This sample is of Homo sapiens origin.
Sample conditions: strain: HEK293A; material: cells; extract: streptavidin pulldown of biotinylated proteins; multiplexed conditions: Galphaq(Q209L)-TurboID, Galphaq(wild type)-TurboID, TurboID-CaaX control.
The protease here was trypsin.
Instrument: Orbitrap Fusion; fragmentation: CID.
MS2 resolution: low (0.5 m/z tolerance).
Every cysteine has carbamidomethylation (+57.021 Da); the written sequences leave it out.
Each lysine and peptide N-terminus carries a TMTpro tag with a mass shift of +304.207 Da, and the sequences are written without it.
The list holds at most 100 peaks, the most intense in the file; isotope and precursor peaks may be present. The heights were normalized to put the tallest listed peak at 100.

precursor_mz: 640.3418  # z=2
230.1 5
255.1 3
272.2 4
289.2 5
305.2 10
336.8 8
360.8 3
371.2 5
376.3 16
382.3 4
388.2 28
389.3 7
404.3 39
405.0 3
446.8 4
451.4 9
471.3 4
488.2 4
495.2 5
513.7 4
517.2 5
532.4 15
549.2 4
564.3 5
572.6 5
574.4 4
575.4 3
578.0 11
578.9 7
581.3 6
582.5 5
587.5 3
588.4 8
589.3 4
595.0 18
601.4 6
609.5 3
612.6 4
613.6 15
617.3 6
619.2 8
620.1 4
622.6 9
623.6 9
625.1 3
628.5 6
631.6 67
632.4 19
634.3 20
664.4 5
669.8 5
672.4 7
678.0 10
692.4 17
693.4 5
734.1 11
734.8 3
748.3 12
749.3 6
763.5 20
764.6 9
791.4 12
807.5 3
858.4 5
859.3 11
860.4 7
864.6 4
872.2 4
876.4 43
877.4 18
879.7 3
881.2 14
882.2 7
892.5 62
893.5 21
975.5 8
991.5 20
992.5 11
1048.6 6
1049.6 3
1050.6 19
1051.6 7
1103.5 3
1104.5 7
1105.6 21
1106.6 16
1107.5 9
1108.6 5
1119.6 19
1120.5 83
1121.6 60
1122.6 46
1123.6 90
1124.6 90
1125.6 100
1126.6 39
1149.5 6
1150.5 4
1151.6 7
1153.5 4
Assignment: VQCAEVNR
Confidence: 99%
Modified residues: only the fixed ones; Elemental formula: C46[13C]7H91N15[15N]2O17S; Precursor mass error: +1.2 ppm; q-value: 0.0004; From protein: Golgin subfamily A member 3 (GOLGA3, Q08378); Location: 43-50; Precursor neutral mass: 1278.669 Da
Peak assignments: 289.2 (y_2), 388.2 (y_3), 517.2 (y_4), 588.4 (y_5), 748.3 (y_6), 876.4 (y_7), 404.3 (b_1), 532.4 (b_2), 692.4 (b_3), 763.5 (b_4), 892.5 (b_5), 991.5 (b_6), 1105.6 (b_7), 272.2 (y_2-NH3), 371.2 (y_3-NH3), 858.4 (y_7-H2O), 376.3 (a_1), 664.4 (a_3), 631.6 (parent-H2O^2+), 389.3 (y_3 isotope), 589.3 (y_5 isotope), 693.4 (b_3 isotope), 749.3 (y_6 isotope), 764.6 (b_4 isotope), 877.4 (y_7 isotope), 893.5 (b_5 isotope), 992.5 (b_6 isotope), 1106.6 (b_7 isotope)